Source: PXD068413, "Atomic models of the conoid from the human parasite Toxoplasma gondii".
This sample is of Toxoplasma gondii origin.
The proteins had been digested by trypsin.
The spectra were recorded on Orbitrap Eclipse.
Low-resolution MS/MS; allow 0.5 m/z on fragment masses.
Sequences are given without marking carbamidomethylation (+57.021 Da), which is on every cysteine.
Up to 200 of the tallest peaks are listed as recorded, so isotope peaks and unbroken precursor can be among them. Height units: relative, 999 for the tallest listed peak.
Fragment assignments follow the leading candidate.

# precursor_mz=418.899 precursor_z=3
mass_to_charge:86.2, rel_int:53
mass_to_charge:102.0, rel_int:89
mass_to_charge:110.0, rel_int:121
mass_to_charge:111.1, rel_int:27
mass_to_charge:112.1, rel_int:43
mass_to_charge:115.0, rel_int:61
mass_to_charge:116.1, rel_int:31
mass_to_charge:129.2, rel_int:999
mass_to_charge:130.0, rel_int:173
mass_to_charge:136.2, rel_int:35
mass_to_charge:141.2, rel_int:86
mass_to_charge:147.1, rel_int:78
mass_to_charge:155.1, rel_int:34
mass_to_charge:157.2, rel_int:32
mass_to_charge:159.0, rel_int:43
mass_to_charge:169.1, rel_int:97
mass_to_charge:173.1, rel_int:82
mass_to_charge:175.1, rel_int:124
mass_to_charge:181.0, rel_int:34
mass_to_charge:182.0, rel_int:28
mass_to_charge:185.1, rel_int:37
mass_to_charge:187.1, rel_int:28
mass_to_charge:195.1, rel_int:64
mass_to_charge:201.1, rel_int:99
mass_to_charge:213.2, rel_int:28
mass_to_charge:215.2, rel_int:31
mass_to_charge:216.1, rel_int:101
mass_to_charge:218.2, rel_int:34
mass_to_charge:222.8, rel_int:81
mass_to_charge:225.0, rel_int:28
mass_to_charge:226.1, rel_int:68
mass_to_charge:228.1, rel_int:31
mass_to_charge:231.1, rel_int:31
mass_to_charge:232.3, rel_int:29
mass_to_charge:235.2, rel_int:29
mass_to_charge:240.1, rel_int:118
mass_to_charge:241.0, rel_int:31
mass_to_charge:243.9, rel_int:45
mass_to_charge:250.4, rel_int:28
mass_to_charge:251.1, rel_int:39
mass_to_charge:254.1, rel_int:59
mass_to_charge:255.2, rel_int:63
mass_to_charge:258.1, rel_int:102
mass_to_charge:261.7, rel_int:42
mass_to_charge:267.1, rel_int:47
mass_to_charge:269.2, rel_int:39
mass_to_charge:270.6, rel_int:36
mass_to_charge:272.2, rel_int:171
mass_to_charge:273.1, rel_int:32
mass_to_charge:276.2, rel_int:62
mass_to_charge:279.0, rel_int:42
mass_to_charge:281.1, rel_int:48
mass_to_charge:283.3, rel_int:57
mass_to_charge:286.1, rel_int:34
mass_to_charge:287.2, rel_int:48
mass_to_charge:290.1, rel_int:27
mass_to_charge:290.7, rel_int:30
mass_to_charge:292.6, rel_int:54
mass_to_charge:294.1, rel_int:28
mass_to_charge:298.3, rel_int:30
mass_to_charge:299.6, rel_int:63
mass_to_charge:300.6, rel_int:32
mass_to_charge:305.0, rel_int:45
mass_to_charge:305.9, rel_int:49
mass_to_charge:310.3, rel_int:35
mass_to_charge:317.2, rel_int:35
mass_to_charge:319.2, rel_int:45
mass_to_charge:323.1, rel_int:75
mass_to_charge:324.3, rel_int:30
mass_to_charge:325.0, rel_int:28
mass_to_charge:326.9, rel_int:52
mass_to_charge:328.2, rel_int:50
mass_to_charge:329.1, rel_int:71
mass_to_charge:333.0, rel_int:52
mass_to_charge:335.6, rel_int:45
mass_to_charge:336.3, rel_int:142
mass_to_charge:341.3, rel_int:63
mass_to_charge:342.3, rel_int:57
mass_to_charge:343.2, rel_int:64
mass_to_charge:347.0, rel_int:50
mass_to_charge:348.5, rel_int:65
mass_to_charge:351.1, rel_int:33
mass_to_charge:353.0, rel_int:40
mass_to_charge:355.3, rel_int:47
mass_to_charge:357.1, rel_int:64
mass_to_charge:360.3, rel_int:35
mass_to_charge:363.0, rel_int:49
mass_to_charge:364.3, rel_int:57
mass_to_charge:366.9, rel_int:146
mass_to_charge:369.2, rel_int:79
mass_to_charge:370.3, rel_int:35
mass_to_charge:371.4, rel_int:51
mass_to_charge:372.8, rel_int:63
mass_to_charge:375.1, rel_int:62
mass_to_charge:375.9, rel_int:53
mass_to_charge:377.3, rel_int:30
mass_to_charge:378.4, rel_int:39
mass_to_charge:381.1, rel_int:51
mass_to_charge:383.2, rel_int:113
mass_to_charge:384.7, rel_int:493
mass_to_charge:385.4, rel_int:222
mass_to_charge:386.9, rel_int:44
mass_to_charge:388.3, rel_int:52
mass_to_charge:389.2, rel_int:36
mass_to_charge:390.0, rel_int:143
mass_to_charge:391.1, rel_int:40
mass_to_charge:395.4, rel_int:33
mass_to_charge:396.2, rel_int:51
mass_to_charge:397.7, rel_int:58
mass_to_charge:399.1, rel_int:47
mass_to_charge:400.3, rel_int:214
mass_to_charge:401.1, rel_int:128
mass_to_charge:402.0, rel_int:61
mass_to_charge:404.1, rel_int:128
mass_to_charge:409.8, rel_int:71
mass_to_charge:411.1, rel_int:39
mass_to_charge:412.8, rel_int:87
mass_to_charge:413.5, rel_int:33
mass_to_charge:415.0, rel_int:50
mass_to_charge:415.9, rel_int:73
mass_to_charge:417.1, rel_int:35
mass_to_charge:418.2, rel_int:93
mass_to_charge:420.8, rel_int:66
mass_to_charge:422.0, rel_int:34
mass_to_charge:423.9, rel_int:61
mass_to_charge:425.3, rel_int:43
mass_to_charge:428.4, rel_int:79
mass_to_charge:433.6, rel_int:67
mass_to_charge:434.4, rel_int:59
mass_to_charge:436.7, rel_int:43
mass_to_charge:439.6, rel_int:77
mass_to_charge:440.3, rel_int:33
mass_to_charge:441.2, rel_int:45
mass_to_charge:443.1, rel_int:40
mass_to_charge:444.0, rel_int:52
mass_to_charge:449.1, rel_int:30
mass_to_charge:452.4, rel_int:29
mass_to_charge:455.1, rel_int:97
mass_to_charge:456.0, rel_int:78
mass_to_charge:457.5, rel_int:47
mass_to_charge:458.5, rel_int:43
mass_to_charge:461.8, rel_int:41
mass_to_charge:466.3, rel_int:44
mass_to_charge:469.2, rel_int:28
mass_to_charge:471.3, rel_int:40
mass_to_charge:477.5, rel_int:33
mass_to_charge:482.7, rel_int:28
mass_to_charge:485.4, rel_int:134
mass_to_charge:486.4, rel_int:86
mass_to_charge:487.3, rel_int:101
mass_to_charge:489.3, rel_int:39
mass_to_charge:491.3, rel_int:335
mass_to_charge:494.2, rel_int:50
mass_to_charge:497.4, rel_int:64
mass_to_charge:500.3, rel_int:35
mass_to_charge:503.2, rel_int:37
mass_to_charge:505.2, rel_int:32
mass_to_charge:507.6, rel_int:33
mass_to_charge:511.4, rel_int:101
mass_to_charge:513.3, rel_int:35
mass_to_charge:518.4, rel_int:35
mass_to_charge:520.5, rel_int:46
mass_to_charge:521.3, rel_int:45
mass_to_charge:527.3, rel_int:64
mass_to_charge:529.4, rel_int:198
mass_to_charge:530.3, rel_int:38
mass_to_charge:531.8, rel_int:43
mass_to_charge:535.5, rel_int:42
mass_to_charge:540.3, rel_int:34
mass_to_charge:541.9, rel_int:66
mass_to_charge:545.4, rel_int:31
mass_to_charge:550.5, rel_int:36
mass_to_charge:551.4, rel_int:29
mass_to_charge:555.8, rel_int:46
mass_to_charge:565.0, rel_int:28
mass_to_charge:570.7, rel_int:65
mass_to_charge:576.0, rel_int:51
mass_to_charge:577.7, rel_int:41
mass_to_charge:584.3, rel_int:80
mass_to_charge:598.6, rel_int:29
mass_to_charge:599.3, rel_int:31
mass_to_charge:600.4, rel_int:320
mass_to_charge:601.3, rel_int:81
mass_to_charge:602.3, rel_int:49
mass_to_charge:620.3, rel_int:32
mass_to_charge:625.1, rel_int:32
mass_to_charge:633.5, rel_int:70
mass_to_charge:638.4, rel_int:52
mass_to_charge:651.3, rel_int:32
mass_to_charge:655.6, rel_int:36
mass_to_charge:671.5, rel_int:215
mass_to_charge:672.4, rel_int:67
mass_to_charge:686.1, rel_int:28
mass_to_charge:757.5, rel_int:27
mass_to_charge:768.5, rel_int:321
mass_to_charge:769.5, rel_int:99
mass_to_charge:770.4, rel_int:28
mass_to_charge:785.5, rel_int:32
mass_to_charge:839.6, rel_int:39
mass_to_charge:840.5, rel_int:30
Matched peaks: 175.1 = y1 | 272.2 = y2 | 400.3 = y3 | 529.4 = y4 | 600.4 = y5 | 671.5 = y6 | 336.3 = y6++ | 768.5 = y7 | 384.7 = y7++ | 839.6 = y8 | 390.0 = y11+++ | 216.1 = b2 | 173.1 = b3++ | 487.3 = b5 | 511.4 = y4-H2O or y10-H2O++ | 530.3 = y4 13C | 601.3 = y5 13C | 672.4 = y6 13C | 769.5 = y7 13C
Candidate: SKEAAPAAEKPR (prob. 99%)
Elemental formula: C53H91N17O18
Calculated monoisotopic mass: 1253.6728 Da
Bonds covered: 11 of 11
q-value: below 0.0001
Protein: Oxidoreductase, 2OG-Fe(II) oxygenase family protein (TGME49_290920, S8G8I7)